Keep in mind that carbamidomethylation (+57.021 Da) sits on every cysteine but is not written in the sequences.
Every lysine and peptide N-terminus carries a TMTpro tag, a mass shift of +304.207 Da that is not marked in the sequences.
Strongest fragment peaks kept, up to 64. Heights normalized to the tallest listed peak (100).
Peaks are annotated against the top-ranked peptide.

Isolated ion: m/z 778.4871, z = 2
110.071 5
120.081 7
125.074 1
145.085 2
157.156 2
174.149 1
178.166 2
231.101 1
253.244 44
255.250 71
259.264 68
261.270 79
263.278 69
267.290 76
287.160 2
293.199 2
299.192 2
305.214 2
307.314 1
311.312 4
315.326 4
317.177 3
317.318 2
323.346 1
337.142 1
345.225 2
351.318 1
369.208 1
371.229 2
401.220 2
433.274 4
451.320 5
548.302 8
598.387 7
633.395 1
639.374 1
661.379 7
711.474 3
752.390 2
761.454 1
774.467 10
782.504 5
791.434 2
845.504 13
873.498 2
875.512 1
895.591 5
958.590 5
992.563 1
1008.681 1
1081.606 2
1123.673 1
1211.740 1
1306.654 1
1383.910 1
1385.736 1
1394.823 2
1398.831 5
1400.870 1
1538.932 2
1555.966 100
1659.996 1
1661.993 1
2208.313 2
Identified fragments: precursor+ (1555.966), b5+ (845.504), b4+ (774.467), b2+ (548.302), imm. F (120.081), b3+ (661.379), y2+ (598.387), y1+ (451.320), y5+ (895.591), y4+ (782.504), b6+ (958.590), b1+ (433.274), y3+ (711.474), whole tag (305.214), a3+ (633.395), y6+ (1008.681)
Best candidate: QDILAIFK, 90%
Mods: only the fixed ones
Mass error: -2.2 ppm
Bonds covered: 7 of 7
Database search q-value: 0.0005
Precursor neutral mass: 1554.960 Da

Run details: Derived from Cricetulus griseus. Sample details: run type: fraction series; strain: CHO-K1 GS; material: cells; extract: tryptic peptides, high pH reversed-phase fraction; fraction: fraction 4. The sample was digested using trypsin. Tandem mass spectra were obtained on timsTOF Pro.